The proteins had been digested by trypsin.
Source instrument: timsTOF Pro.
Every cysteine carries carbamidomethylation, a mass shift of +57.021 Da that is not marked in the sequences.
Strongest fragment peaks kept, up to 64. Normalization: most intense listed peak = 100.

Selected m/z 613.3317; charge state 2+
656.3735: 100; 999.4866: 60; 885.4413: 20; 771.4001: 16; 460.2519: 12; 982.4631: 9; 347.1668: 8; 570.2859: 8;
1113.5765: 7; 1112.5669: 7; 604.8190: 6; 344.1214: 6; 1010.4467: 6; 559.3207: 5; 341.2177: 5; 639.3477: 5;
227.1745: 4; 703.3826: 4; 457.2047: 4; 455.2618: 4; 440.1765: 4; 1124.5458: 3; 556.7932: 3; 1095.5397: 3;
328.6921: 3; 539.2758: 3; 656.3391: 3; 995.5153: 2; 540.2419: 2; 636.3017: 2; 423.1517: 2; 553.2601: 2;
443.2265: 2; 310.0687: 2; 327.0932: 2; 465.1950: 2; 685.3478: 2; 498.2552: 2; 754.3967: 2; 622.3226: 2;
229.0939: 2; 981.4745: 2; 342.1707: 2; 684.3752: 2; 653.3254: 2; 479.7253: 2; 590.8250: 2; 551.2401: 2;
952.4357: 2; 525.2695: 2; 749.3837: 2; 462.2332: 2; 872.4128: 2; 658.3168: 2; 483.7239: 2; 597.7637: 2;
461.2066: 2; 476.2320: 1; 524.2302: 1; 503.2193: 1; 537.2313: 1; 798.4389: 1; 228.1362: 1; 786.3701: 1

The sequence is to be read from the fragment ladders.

The precursor at m/z 613.3317, charge 2+, has a neutral mass of 1224.649 Da.

From the C-terminus, the y series, with water plus one proton (19.018) as its origin:
y? 347.1668: +328.1490 = a gap, not read here
y? 460.2519: +113.0851 = L/I
y? 559.3207: +99.0688 = V
y? 656.3735: +97.0528 = P
y? 771.4001: +115.0266 = D
y? 885.4413: +114.0412 = N
y? 999.4866: +114.0453 = N
y? 1112.5669: +113.0803 = L/I
Gap between the last y ion and the whole peptide (MH+): 113.09 = L/I

b ladder as read from the N-terminus, with a proton (1.007) as the base:
b2 227.1745: +226.1672 = a mass that would fit L/I + L/I
b3 341.2177: +114.0432 = N
b4 455.2618: +114.0441 = N
b5 570.2859: +115.0241 = D

The steps fix LLNNDPVL[328.1490 Da], where a mass stands for residues that they leave open. Leu and Ile weigh the same, so both are written L.

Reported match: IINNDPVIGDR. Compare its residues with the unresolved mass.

Gap 328.1490 -> GDR (328.150)
The whole peptide comes to 1224.646 Da, against 1224.649 measured.

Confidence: almost certain
Fragment annotation: 656.3735 y6, 999.4866 y9, 885.4413 y8, 771.4001 y7, 460.2519 y4, 982.4631 y9-NH3, 347.1668 y3, 570.2859 b5, 1113.5765 y10 isotope, 1112.5669 y10, 604.8190 parent-NH3 2+, 344.1214 internal-NND, 559.3207 y5, 341.2177 b3, 639.3477 y6-NH3, 227.1745 b2, 457.2047 internal-INND, 455.2618 b4, 556.7932 y10 2+, 1095.5397 y10-NH3, 328.6921 y6 2+, 553.2601 b5-NH3, 443.2265 y8 2+, 229.0939 internal-NN, 981.4745 y9-H2O, 749.3837 b7-NH3, 228.1362 internal-IN